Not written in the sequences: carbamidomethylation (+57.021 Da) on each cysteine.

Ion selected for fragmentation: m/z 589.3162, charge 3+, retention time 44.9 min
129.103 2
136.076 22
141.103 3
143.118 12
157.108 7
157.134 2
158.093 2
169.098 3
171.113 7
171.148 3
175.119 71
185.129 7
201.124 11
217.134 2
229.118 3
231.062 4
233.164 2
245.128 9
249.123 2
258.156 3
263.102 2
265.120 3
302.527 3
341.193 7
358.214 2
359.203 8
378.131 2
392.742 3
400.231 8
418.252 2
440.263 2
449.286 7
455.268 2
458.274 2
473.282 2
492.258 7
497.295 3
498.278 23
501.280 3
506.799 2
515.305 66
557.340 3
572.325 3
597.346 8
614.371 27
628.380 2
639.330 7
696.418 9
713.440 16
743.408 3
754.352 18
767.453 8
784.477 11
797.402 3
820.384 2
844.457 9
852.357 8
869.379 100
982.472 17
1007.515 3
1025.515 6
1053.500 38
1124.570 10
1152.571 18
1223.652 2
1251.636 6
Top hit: RAYTFDDIAVVPSRR
Probability correct: 0.99
Modifications: none; Chemical formula: C78H124N24O23; Monoisotopic mass: 1764.9271 Da; Precursor error: -0.2 ppm; Explained intensity: 86%; Bonds covered: 10 of 14; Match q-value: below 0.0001; Stretches of unproven order: R1-T4, S13-R14
Identified fragments:
- 175.119: y1
- 418.252: y3
- 515.305: y4
- 258.156: y4++
- 614.371: y5
- 713.440: y6
- 784.477: y7
- 392.742: y7++
- 449.286: y8++
- 506.799: y9++
- 492.258: b4
- 639.330: b5
- 754.352: b6
- 869.379: b7
- 982.472: b8
- 1053.500: b9
- 1152.571: b10
- 1251.636: b11
- 157.108: y1-H2O
- 158.093: y1-NH3
- 497.295: y4-H2O
- 498.278: y4-NH3
- 597.346: y5-NH3
- 696.418: y6-NH3
- 767.453: y7-NH3
- 852.357: b7-NH3
- 1124.570: a10
- 143.118: int. AV-CO
- 157.134: int. IA-CO
- 171.113: int. AV
- 185.129: int. IA
- 201.124: int. DI-CO
- 229.118: int. DI
- 231.062: int. DD
- 249.123: int. TF
- 263.102: int. FD
- 265.120: int. YT
- 341.193: int. PSR
- 378.131: int. FDD
- 440.263: int. VPSR
- 136.076: imm. Y

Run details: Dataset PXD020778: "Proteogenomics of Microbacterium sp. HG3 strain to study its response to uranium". The sample under study is from Microbacterium sp. Conditions of this sample: strain: HG3. The peptides come from proteins digested with trypsin. The mass spectrometer was Q Exactive HF.